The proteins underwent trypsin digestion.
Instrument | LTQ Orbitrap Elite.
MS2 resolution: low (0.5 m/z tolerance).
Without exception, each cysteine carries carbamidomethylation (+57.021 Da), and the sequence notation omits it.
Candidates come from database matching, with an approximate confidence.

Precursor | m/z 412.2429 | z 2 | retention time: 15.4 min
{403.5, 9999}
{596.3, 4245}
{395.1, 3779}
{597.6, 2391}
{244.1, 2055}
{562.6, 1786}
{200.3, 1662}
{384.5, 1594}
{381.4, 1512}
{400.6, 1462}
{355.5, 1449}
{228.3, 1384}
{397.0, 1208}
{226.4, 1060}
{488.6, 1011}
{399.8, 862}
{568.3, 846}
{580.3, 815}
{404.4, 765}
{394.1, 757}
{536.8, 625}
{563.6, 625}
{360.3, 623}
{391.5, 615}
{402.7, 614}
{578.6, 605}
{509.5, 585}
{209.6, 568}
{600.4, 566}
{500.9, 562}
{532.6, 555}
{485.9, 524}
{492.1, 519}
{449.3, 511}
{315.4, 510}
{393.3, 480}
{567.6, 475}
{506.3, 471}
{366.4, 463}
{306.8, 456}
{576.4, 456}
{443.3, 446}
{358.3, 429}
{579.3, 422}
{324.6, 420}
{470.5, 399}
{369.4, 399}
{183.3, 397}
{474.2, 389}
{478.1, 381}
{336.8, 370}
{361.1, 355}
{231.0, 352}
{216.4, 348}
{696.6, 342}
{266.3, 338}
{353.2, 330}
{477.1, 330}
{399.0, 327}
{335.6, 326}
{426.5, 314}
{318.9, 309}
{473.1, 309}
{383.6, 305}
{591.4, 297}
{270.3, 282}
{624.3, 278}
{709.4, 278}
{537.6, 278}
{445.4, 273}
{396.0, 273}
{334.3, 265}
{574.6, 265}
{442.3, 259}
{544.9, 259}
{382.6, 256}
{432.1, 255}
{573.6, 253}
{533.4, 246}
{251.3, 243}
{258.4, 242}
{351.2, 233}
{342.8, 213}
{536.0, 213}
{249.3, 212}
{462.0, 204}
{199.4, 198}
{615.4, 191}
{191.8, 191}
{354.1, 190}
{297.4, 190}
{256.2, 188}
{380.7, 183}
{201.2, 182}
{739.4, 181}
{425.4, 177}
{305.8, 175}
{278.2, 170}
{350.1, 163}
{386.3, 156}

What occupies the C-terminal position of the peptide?
Lysine, i.e. K.

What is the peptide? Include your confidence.
NLSKHPK
Assignment confidence: 95%

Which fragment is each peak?
precursor-18(2+) at 403.5 | y5 at 596.3 | y2 at 244.1 | y3 at 381.4 | y6(2+) at 355.5 | b2 at 228.3 | b5 at 580.3 | b4 at 443.3 | y6 at 709.4

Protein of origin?
Creatine kinase M-type (Ckm, P07310), residues 301 to 307 (shared; other genes: 1).

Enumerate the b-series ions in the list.
b2, b4 and b5.

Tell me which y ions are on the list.
y2, y3, y5 and y6.